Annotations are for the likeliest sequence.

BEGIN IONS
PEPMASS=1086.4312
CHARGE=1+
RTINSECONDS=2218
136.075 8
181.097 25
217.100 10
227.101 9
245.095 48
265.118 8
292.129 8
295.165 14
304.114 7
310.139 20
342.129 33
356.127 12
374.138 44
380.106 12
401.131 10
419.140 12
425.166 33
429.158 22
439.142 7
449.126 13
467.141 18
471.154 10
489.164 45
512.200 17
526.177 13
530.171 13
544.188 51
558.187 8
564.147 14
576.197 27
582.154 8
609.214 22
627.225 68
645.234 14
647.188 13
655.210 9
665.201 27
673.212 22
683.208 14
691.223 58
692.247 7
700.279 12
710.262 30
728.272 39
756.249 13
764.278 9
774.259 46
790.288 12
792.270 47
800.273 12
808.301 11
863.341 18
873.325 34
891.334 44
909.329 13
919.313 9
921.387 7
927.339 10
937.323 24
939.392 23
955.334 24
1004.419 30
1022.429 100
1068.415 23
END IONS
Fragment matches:
ion	m/z
parent-64	1022.43
b6-64	627.23
b6	691.22
internal PEDSD	544.19
b2	245.10
b7	792.27
b7-18	774.26
b4	489.16
b3	374.14
b8-64	891.33
b7-64	728.27
b4-64	425.17
internal PED	342.13
b5	576.20
b2-64	181.10
b8	955.33
b8-18	937.32
parent-18	1068.42
y8	939.39
internal PEDS	429.16
b6-18	673.21
b3-64	310.14
b5-64	512.20
y2	295.17
internal PEDSDT	645.23
internal DSDT	419.14
a2	217.10
a8	927.34
b4-18	471.15
a7	764.28
Imm-Y	136.08
b5-18	558.19
y8-18	921.39
internal SDT	304.11
Match: M[Oxidation]PEDSDTYL
Chance of being right: 99%
Other possibilities: none
Chemical formula: C45H67N9O20S
Theoretical neutral mass: 1085.4223 Da
Matched intensity: 70%
Cleavages seen: 8 of 8
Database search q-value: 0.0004
Measured neutral mass: 1085.424 Da
Residues the ladder does not order: none

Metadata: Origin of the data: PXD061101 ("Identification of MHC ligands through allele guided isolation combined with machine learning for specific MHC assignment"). The sample analysed here came from Homo sapiens. Sample details: strain: LP-1; material: cell line MHC class I immunopeptides; extract: 20% acetonitrile C18 elution. Data were acquired on peptides that had not been treated with a protease. Which instrument and fragmentation? Q Exactive and HCD.